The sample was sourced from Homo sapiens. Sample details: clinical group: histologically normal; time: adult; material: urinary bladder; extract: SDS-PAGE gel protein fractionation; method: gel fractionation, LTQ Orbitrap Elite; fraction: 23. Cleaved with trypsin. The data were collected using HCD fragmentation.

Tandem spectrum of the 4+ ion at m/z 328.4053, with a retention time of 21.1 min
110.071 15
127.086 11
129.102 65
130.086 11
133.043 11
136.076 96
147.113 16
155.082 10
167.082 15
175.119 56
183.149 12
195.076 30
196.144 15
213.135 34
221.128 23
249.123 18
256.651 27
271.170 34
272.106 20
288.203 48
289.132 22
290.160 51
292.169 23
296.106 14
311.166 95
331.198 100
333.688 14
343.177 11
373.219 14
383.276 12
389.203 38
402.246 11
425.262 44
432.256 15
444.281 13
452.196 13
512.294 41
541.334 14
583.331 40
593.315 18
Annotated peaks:
- 175.119: y1 +R
- 288.203: y2 +L
- 425.262: y3 +H
- 213.135: y3(2+)
- 512.294: y4 +S
- 256.651: y4(2+)
- 583.331: y5 +A
- 292.169: y5(2+)
- 289.132: b2 +KC(+57.02)
- 452.196: b3 +Y
- 272.106: b2-17
- 110.071: imm. H
- 133.043: imm. C(cam)
- 136.076: imm. Y
Sequence: KC(+57.02)YEM(+15.99)ASHLR, probability 0.99
Mods: carbamidomethylation on C2 and oxidation on M5
Monoisotopic mass: 1309.5907 Da
Backbone bonds with an ion: 7 of 9
Protein match: Profilin-1 (PFN1, P07737)
Position in protein: 127-136